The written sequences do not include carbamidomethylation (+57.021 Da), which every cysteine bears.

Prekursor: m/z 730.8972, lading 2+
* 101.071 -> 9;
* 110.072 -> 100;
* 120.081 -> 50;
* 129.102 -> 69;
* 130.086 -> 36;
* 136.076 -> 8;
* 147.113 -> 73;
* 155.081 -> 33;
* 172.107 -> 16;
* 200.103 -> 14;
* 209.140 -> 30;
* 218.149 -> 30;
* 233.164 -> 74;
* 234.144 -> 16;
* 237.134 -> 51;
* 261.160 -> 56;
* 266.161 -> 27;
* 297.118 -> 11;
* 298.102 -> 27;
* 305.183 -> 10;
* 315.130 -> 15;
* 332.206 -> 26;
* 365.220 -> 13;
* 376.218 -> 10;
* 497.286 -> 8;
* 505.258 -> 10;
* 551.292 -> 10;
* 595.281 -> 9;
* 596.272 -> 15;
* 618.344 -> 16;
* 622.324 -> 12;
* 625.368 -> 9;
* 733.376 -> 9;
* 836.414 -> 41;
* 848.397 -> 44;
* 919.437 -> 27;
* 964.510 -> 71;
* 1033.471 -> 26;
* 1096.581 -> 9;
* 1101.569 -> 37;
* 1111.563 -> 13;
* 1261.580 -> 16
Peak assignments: 147.113 y1; 218.149 y2; 365.220 y3; 622.324 y6; 836.414 y8; 964.510 y9; 1101.569 y10; 261.160 b2; 497.286 b4; 1096.581 b10; 129.102 y1-H2O; 130.086 y1-NH3; 233.164 a2; 209.140 int VH-CO; 237.134 int VH; 266.161 int HK; 110.072 immonium H; 120.081 immonium F
Possible peptides:
1. FIVHKDVAGEFAK (very high)
Calculated monoisotopic mass: 1459.7823 Da
Intensity explained: 66%
Bond coverage: 8 of 12
Source protein: NAD-dependent succinate-semialdehyde dehydrogenase (NMQ05_14295, A0ACD4B3R4)
Order not shown by the fragments: F1-I2, D6-V7, A8-E10

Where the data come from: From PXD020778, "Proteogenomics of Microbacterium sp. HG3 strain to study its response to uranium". Source species: Microbacterium sp. The study examines the proteome of Microbacterium sp. HG3 exposed to 10 µM uranyl nitrate compared with unexposed control cultures. Samples were taken 30 min, 4 h and 24 h after exposure, and spectra were searched against a protein database derived from the strain's complete genome. Sample details: strain: HG3. The digesting enzyme was trypsin. Note that the instrument was Q Exactive HF.